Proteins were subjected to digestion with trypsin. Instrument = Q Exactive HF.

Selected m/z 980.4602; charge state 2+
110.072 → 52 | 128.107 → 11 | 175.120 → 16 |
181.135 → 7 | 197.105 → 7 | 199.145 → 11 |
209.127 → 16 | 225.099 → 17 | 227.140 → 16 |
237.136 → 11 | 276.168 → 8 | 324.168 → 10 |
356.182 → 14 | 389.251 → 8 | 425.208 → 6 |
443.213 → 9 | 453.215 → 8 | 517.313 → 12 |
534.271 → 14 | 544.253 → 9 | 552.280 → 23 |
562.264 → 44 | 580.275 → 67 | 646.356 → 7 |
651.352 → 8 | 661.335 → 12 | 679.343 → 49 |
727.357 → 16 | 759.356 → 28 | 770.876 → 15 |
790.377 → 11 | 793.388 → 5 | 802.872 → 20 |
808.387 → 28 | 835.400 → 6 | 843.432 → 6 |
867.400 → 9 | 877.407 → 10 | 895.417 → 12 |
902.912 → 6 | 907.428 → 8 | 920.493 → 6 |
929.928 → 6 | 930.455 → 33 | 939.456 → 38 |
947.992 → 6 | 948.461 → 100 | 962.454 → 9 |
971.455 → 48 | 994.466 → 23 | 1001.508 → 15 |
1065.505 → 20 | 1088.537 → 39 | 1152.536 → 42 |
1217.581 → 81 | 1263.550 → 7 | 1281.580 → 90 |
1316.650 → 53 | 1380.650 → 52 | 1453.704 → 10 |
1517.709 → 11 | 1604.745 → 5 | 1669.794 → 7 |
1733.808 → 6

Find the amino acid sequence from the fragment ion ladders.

For the precursor at m/z 980.4602 in charge state 2+, the neutral mass is 1958.906 Da.

The y ions, taken from the C-terminus, build up from water plus a proton (19.018):
y1 175.120: +156.102 = R
y2 276.168: +101.048 = T
y3 389.251: +113.083 = L/I
y4 517.313: +128.062 = Q
y5 646.356: +129.043 = E
y6 793.388: +147.032 = M(+15.99)
y7 907.428: +114.040 = N
y8 994.466: +87.038 = S
y9 1065.505: +71.039 = A
y10 1152.536: +87.031 = S
y11 1281.580: +129.044 = E
y12 1380.650: +99.070 = V
y13 1517.709: +137.059 = H
y14 1604.745: +87.036 = S
MH+ exceeds the last y ion by 355.17, corresponding to a stretch that the mass alone does not identify

b series, N-terminal residue first, counted from a proton (1.007):
b 227.140: +226.133 = a stretch that the mass alone does not identify
b 356.182: +129.042 = E
b 443.213: +87.031 = S
b 580.275: +137.062 = H
b 679.343: +99.068 = V
b 808.387: +129.044 = E
b 895.417: +87.030 = S

From these steps alone: <gap 226.133>ESHVESASNM[+15.9949]EQLTR. Mass does not tell L from I, so L stands for either.

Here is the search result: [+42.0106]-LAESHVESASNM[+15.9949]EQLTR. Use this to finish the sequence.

[+42.0106]-LA accounts for the 226.133 gap (calc. 226.132).
Peptide mass: 1958.900 Da (calculated).

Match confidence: strong, 90%
Ion assignments: y1 (175.120), y2 (276.168), y3 (389.251), y4 (517.313), y5 (646.356), y6 (793.388), y7 (907.428), y8 (994.466), y9 (1065.505), y10 (1152.536), y11 (1281.580), y12 (1380.650), y13 (1517.709), y13^2 (759.356), y14 (1604.745), y14^2 (802.872), y15^2 (867.400), y16^2 (902.912), b2 (227.140), b3 (356.182), b4 (443.213), b5 (580.275), b6 (679.343), b7 (808.387), b8 (895.417), y7-64 (843.432), y9-64 (1001.508), y10-64 (1088.537), y11-64 (1217.581), y12-64 (1316.650), y13-64 (1453.704), y13-64^2 (727.357), y14-64^2 (770.876), y15-64 (1669.794), y15-64^2 (835.400), b2-18 (209.127), b4-18 (425.208), b5-18 (562.264), b6-18 (661.335), b7-18 (790.377), b8-18 (877.407), a1 (128.107), a2 (199.145), a5 (552.280), a6 (651.352), precursor-64^2 (948.461), precursor-18^2 (971.455), int SH-28 (197.105), int SH (225.099), int HV (237.136), int SHV (324.168), immonium H (110.072)